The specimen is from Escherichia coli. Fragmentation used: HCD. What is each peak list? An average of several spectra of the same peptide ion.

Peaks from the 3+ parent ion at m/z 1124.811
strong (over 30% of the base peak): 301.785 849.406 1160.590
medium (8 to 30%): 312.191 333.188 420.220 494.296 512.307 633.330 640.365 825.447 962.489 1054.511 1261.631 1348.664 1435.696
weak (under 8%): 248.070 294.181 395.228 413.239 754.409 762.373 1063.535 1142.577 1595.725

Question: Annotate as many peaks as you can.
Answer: 248.07 (int. C[Carbamidomethyl]S), 294.18 (b3-H2O), 312.19 (b3), 333.19 (y3), 395.23 (b4-H2O), 413.24 (b4), 420.22 (y4), 494.30 (b5-H2O), 512.31 (b5), 633.33 (y6), 640.37 (b6), 754.41 (b7), 762.37 (y7), 825.45 (b8), 849.41 (y8), 962.49 (y9), 1054.51 (b10), 1063.54 (y10), 1142.58 (y11-H2O), 1160.59 (y11), 1261.63 (y12), 1348.66 (y13), 1435.70 (y14), 1595.73 (y15)

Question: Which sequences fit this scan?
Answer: PLTTVQNANDC[Carbamidomethyl]C[Carbamidomethyl]C[Carbamidomethyl]DGAC[Carbamidomethyl]SSTPTLSENVSGTR (prob. 0.99)

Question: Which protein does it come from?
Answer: Zinc/cadmium/lead-transporting P-type ATPase (zntA, P37617), residues 19 to 49.